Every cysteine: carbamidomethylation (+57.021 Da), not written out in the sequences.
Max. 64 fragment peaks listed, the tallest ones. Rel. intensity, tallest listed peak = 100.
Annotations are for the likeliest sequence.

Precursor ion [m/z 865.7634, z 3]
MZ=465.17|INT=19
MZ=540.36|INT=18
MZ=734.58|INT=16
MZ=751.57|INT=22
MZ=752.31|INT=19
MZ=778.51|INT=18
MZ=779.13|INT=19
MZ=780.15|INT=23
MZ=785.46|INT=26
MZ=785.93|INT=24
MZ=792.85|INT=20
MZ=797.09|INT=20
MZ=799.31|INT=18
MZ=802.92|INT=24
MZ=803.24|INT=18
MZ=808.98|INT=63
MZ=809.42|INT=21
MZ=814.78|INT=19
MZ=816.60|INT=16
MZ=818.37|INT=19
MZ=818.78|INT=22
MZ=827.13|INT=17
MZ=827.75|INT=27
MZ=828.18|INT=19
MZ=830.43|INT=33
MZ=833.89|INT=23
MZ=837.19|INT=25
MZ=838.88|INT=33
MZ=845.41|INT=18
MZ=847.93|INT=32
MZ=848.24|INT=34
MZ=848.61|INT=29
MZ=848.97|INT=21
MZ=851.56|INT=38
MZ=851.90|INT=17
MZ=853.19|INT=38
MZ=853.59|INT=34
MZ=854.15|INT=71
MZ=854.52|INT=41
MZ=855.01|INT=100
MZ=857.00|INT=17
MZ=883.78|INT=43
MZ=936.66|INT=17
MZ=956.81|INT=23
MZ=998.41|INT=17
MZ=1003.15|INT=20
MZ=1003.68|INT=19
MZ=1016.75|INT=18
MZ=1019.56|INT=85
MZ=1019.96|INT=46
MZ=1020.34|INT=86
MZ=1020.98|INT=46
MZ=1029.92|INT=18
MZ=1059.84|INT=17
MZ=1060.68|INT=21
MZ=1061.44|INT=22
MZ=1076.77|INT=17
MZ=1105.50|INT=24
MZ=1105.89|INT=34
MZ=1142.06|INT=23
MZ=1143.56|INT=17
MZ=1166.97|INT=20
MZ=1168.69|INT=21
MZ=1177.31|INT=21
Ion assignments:
y19++	1019.56
y16++	854.15
y24+++	808.98
b18++	851.56
y23++	1177.31
y20++	1076.77
b20++	936.66
Leading candidate: GLAGSGNPAYPGGPFFNPLGFGKDEK via the M+1 peak
Confidence: 0.50
Neutral mass: 2594.268 Da (M+1 peak)

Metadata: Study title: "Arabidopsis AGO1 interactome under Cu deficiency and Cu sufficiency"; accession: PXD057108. Sample origin: Arabidopsis thaliana. Experimental condition: strain: Col-0; material: seedlings; time: 12 days growth; extract: Strep-Tactin affinity purification of TST-AGO1 complexes. Digestion: trypsin. The mass spectrometer used was Orbitrap Fusion, with CID as the fragmentation method. The fragment scans are low resolution (about ±0.5 m/z).